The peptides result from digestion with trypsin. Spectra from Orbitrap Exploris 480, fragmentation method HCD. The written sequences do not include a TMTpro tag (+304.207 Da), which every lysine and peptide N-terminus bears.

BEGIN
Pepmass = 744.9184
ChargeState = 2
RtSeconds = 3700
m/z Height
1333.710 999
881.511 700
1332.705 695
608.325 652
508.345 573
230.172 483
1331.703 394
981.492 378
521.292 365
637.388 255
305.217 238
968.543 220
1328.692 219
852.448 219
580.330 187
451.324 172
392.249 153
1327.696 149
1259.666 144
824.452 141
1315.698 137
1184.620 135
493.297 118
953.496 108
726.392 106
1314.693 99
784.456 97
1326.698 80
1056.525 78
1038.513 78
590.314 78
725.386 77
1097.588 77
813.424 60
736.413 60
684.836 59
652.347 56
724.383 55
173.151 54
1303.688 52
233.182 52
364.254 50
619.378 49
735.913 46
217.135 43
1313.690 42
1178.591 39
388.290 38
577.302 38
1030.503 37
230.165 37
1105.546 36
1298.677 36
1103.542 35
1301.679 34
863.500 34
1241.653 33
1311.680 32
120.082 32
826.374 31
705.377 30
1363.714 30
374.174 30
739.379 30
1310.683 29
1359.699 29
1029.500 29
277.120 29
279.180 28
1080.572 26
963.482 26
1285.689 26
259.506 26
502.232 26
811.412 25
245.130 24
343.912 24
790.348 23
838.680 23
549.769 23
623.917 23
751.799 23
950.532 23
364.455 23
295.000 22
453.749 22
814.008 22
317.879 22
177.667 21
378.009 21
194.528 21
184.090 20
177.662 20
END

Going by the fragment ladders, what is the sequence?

The uncharged mass of the precursor at m/z 744.9184 (2+) is 1487.822 Da.

y series read C-terminus first; origin at water plus a proton (19.018):
y1 451.324: +432.306 = K(+304.21)
y2 508.345: +57.021 = G
y3 637.388: +129.043 = E
y4 784.456: +147.068 = F
y5 881.511: +97.055 = P
y6 968.543: +87.032 = S
y7 1097.588: +129.045 = E
Subtract the last y ion from the whole peptide (MH+): 391.24 = S with the terminal +304.21

b-ion ladder, read starting at the N-terminus, from a single proton (1.007):
b1 392.249: +391.242 = S with the terminal +304.21
b2 521.292: +129.043 = E
b3 608.325: +87.033 = S
b4 705.377: +97.052 = P
b5 852.448: +147.071 = F
b6 981.492: +129.044 = E
b7 1038.513: +57.021 = G
Remaining mass between the last b ion and MH+ - H2O: 432.31 = K(+304.21)

The peptide SESPFEGK is the match, with a theoretical mass of 1487.812 Da.

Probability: 99%
Labelled peaks:
881.511 y5
608.325 b3
508.345 y2
981.492 b6
521.292 b2
637.388 y3
305.217 whole tag
968.543 y6
852.448 b5
580.330 a3
451.324 y1
392.249 b1
824.452 a5
493.297 a2
953.496 a6
784.456 y4
1038.513 b7
590.314 b3-H2O
1097.588 y7
736.413 precursor-H2O++ isotope
364.254 a1
619.378 y3-H2O
735.913 precursor-H2O++
217.135 internal PF-CO
863.500 y5-H2O
120.082 imm. F
705.377 b4
374.174 internal PFE
277.120 internal FE
963.482 b6-H2O
245.130 internal PF
950.532 y6-H2O